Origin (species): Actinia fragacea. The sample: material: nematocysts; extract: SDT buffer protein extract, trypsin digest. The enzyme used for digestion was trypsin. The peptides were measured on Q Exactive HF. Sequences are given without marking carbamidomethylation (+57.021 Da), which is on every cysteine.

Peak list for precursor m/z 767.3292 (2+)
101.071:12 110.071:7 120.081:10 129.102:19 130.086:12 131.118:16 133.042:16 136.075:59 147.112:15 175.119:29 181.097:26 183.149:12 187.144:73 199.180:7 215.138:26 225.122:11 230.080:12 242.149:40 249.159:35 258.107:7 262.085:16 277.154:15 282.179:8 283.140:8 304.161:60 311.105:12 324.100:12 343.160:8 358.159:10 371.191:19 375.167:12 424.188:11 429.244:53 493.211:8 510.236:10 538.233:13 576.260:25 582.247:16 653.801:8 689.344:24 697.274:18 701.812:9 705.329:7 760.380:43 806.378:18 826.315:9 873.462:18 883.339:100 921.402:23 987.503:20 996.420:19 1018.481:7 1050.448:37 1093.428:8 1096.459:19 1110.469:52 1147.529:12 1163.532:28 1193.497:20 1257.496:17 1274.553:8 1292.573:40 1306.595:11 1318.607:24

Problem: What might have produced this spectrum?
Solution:
- IYM(+15.99)NLGEDYDER, 0.99

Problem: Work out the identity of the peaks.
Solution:
  175.119 y1 +R
  304.161 y2 +E
  582.247 y4 +YD
  697.274 y5 +D
  826.315 y6 +E
  883.339 y7 +G
  996.420 y8 +L
  1110.469 y9 +N
  1257.496 y10 +M(+15.99)
  277.154 b2 +IY
  424.188 b3 +M(+15.99)
  538.233 b4 +N
  1093.428 y9-NH3
  1193.497 y10-CH4SO
  249.159 a2
  510.236 a4
  375.167 M(+15.99)NL internal
  136.075 immonium Y
Likely co-fragmented peptide: TLGNCNLALNDAEK, 2+, precursor 766.87. Ions: y1 147.112, b2 215.138, y5 576.260, y6 689.344, y7 760.380, y8 873.462, y9 987.503, y10 1147.529, y12 1318.607